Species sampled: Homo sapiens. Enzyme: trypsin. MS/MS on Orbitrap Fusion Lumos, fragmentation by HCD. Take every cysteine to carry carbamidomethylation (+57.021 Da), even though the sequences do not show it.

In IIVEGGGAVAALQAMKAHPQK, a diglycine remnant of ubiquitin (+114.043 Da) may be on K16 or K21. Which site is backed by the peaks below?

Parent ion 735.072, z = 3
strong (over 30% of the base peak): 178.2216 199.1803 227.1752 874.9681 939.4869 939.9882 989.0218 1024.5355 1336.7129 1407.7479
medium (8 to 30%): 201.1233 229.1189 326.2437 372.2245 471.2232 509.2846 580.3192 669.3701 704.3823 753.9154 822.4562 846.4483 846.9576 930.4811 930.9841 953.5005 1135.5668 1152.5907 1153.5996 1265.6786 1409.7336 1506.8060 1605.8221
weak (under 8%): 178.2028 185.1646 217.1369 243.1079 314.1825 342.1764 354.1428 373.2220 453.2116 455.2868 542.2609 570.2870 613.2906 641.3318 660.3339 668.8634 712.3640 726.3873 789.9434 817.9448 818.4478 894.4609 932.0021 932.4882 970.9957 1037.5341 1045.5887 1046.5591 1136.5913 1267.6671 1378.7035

Checked against y3 at 372.2245, y4 at 509.2846 and y5 at 580.3192: K16 fits, no fit for K21. So it is K16: IIVEGGGAVAALQAMK[GG]AHPQK.

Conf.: 0.99
Explained peaks:
199.1803  a2
201.1233  VE-CO internal
227.1752  b2
229.1189  VE internal
243.1079  GGGA internal
314.1825  K[GG]A internal
326.2437  b3
372.2245  y3
455.2868  b4
509.2846  y4
580.3192  y5
668.8634  y11^2
704.3823  y12^2
753.9154  y13^2
817.9448  y15^2
818.4478  y15^2+i
822.4562  y6
846.4483  y16^2
846.9576  y16^2+i
874.9681  y17^2
930.4811  y18-H2O^2
930.9841  y18-NH3^2
939.4869  y18^2
939.9882  y18^2+i
953.5005  y7
989.0218  y19^2
1024.5355  y8
1135.5668  y9-NH3
1152.5907  y9
1153.5996  y9+i
1265.6786  y10
1336.7129  y11
1407.7479  y12
1506.8060  y13